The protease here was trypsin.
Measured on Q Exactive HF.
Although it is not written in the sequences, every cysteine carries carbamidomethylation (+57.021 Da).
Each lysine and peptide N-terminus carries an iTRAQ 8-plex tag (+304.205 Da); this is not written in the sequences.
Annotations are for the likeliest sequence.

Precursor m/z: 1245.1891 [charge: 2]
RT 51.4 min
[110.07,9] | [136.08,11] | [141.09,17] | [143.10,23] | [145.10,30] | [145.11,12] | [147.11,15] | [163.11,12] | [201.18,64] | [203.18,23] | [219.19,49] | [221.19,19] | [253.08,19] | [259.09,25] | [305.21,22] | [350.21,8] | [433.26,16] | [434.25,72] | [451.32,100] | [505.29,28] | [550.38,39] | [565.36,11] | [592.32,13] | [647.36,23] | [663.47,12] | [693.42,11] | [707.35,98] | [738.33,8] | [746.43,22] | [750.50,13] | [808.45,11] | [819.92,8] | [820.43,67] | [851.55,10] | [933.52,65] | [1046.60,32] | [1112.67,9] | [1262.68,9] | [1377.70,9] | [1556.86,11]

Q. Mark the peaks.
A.
y1 +K 451.32
y2 +V 550.38
y3 +I 663.47
y4 +S 750.50
y5 +T 851.55
y7 +NF 1112.67
y11 1556.86
b1 +E 434.25
b2 +A 505.29
b3 +S 592.32
b4 +D 707.35
b5 +I 820.43
b6 +I 933.52
b7 +L 1046.60
b9 +TD 1262.68
b10 +D 1377.70

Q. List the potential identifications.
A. EASDIILTDDNFTSIVK, probability 99%

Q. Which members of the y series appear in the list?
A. y1, y2, y3, y4, y5, y7 and y11.